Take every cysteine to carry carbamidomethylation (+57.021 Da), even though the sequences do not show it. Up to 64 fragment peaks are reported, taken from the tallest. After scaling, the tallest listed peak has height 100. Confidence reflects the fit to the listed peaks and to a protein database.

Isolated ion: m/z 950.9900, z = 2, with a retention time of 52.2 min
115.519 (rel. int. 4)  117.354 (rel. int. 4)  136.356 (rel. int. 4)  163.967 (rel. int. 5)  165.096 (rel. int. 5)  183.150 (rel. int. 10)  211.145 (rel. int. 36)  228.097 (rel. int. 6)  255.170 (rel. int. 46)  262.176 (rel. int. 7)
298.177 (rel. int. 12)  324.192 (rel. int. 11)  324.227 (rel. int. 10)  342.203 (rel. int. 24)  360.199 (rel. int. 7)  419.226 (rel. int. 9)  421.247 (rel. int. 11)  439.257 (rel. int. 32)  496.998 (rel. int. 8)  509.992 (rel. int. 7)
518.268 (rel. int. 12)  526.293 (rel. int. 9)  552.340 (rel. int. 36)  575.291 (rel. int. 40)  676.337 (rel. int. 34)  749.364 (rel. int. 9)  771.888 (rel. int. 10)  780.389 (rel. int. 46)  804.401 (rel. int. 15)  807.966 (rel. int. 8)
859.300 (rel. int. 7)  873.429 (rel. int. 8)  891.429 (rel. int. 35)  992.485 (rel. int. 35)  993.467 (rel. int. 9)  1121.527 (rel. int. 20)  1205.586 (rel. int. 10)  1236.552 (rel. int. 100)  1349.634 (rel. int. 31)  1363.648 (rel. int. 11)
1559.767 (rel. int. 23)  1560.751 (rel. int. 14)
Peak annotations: 183.150 internal PL-CO, 211.145 internal PL, 255.170 b2+, 298.177 internal SPL, 324.192 b3-H2O+, 324.227 internal PLI, 342.203 b3+, 360.199 y3+, 421.247 b4-H2O+, 439.257 b4+, 518.268 y5+, 552.340 b5+, 575.291 y6+, 676.337 y7+, 771.888 y15-NH3++, 780.389 y15++, 804.401 y8+, 873.429 y17++, 891.429 y9+, 992.485 y10+, 1121.527 y11+, 1236.552 y12+, 1349.634 y13+, 1559.767 y15+
Possible peptides: {"(ac)-IVSPLIDETSQTGGTGQR": "99%"}
PTMs: acetylation on the N-terminus | Elemental formula: C79H133N23O31 | Monoisotopic mass: 1899.9538 Da | Mass error: +6.1 ppm | Explained intensity: 83% | Backbone bonds with an ion: 14 of 17 | Taxon: Homo sapiens

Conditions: Taxon: Homo sapiens. Protein digestion was performed with trypsin. Dissociation method: HCD.